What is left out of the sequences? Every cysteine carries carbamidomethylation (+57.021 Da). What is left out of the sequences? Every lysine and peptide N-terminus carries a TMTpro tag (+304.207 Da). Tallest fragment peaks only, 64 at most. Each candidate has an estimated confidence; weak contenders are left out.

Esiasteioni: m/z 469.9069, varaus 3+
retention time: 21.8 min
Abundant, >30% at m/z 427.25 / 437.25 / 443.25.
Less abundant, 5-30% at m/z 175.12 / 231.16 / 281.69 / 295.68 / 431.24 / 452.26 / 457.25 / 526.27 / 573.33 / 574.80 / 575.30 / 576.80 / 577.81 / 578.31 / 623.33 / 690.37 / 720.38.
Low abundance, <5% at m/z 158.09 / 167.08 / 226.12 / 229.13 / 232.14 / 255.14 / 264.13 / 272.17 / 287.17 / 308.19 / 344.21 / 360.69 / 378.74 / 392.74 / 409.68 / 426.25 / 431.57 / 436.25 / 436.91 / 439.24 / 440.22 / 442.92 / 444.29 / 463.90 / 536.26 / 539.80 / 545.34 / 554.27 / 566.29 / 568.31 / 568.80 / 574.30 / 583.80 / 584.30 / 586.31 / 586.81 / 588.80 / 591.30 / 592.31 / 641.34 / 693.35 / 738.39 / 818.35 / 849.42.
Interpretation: REPPS[Phospho]PQGR, probability 0.99
Molecular formula: C50[13C]7H96N17[15N]2O20P | Precursor error: -0.2 ppm | Intensity explained: 59% | Backbone bonds with an ion: 7 of 8 | From protein: MAP kinase-activating death domain protein (MADD, Q8WXG6) | Position in protein: 926-934 | Species: Homo sapiens | Stretches of unproven order: P6-Q7
Interpreted peaks: 175.12 -> y1 +R, 232.14 -> y2 +G, 457.25 -> y4 +PQ, 229.13 -> y4^2+, 818.35 -> y7 +PPS[Phospho], 409.68 -> y7^2+, 231.16 -> b1^2+ +R, 295.68 -> b2^2+ +E, 344.21 -> b3^2+ +P, 392.74 -> b4^2+ +P, 588.80 -> b7^2+ +S[Phospho]PQ, 158.09 -> y1-17, 439.24 -> y4-18, 440.22 -> y4-17, 526.27 -> y5-98, 623.33 -> y6-98, 720.38 -> y7-98, 360.69 -> y7-98^2+, 849.42 -> y8-98, 573.33 -> b2-17, 287.17 -> b2-17^2+, 427.25 -> b5-98^2+, 539.80 -> b7-98^2+, 568.31 -> b8-98^2+, 437.25 -> precursor-98^3+, 463.90 -> precursor-18^3+, 226.12 -> int PQ

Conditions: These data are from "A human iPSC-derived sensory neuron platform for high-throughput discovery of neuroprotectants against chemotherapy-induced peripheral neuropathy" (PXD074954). The sample comes from Homo sapiens. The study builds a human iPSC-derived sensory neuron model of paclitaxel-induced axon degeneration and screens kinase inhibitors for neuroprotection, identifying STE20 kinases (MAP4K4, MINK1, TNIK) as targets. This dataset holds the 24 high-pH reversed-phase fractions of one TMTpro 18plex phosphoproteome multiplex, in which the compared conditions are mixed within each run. Sample details: run type: fraction series; extract: Fe-NTA phosphopeptide enrichment; fraction: 19. Protease for the digest: trypsin. Instrument = Orbitrap Ascend; fragmentation = HCD.